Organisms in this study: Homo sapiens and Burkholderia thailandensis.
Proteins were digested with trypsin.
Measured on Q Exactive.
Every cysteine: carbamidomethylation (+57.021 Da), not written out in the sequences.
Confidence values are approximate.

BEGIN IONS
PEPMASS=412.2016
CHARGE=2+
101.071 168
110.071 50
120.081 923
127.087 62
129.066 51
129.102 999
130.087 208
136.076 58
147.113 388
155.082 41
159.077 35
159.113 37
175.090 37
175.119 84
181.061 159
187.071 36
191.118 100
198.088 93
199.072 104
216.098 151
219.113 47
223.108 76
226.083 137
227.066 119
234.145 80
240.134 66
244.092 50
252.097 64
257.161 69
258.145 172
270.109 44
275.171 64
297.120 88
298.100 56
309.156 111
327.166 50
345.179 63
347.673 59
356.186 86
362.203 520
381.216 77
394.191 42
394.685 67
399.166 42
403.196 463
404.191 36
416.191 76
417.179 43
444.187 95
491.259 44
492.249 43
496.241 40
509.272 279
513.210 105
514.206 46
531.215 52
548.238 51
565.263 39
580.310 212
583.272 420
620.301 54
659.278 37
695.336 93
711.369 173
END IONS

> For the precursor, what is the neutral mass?
Mass (neutral) 822.389 Da, computed as (m/z − 1.00728) × 2.

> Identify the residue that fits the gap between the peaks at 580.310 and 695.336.
Delta = 115.026; match: aspartate (D) (residue mass 115.027).

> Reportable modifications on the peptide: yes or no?
No.

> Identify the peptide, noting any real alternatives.
QDAFSQK
Chance of being right: 99%

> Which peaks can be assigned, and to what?
129.102: y1-H2O | 120.081: immonium F | 362.203: y3 | 403.196: parent-H2O^2 | 147.113: y1 | 509.272: y4 | 580.310: y5 | 130.087: y1-NH3 | 258.145: y2-NH3 | 101.071: a1 | 216.098: a2 | 226.083: b2-H2O | 227.066: b2-NH3 | 191.118: int AF-CO | 444.187: b4-H2O | 695.336: y6 | 297.120: b3-H2O | 257.161: y2-H2O | 275.171: y2 | 345.179: y3-NH3 | 298.100: b3-NH3 | 531.215: b5-H2O | 244.092: b2 | 219.113: int AF | 491.259: y4-H2O | 492.249: y4-NH3 | 659.278: b6-H2O | 187.071: int DA | 159.077: int DA-CO